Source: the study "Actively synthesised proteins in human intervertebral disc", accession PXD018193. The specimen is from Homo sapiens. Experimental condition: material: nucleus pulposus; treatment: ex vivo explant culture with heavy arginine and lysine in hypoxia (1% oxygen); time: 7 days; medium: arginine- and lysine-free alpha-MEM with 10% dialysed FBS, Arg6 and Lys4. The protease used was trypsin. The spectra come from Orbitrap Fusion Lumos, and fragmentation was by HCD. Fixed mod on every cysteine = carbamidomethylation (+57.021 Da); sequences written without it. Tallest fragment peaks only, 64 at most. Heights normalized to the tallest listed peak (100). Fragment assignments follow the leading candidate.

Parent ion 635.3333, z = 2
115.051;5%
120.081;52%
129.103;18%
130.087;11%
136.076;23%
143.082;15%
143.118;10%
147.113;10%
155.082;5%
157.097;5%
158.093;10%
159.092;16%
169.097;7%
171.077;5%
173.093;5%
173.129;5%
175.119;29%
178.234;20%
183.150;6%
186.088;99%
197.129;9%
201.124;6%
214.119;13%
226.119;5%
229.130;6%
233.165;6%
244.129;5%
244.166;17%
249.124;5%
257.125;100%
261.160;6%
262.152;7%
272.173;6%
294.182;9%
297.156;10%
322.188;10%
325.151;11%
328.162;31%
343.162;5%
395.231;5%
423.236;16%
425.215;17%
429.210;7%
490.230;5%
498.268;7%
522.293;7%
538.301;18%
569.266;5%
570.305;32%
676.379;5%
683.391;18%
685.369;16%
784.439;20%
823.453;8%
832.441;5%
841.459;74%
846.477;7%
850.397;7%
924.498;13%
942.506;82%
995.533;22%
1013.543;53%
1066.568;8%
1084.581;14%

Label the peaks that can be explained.
257.125 is b_3 | 186.088 is b_2 | 942.506 is y_8 | 841.459 is y_7 | 1013.543 is y_9 | 120.081 is Imm-F | 570.305 is y_4 | 328.162 is b_4 | 175.119 is y_1 | 995.533 is y_9-H2O | 784.439 is y_6 | 683.391 is y_5 | 423.236 is y_3 | 143.082 is int AA | 1084.581 is y_10 | 924.498 is y_8-H2O | 214.119 is int AAA | 322.188 is y_2 | 158.093 is a_2 | 1066.568 is y_10-H2O | 823.453 is y_7-H2O | 498.268 is y_9-H2O++ | 429.210 is b_5 | 233.165 is int IF-CO | 229.130 is a_3 | 261.160 is int IF | 249.124 is int FT | 155.082 is int AT-H2O | 244.129 is int AAT | 115.051 is b_1 | 569.266 is b_7-H2O | 173.093 is int AT | 226.119 is int AAT-H2O

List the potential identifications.
(carb)-AAAATGTIFTFR
Assignment confidence: probable

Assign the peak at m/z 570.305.
m/z 570.305 is assigned as y_4, that is, the last 4 residues (FTFR), charge 1+.

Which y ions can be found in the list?
y1, y2, y3, y4, y5, y6, y7, y8, y9 and y10.

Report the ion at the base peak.
You are looking at b_3 at m/z 257.125, which corresponds to the first 3 residues (AAA), charge 1+.